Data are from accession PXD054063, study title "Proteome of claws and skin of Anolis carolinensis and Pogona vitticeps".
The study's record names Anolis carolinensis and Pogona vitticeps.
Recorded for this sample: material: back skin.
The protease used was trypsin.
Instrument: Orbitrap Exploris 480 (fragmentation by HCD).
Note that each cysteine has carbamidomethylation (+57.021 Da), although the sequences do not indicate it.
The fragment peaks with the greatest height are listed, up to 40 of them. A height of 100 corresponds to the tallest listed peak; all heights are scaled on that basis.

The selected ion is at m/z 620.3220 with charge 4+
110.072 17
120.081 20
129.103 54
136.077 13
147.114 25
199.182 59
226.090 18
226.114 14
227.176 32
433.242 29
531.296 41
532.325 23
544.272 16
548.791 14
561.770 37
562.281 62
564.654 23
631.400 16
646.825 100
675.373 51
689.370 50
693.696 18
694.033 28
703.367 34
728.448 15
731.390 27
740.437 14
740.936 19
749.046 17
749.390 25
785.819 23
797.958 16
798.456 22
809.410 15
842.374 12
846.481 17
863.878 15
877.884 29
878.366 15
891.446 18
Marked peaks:
ion	m/z
y1+	147.114
y4+	433.242
y5+	562.281
y6+	675.373
y8+	891.446
b2+	227.176
y1-H2O+	129.103
y5-H2O+	544.272
a2+	199.182
internal-KQKF	532.325
F immonium	120.081
Peptide: ILADWKQKFEEAQSELEASQK, high
Modifications: none
Molecular formula: C110H172N28O37
Calculated mass: 2477.2438 Da
Explained intensity: 36%
Cleavages seen: 6 of 20
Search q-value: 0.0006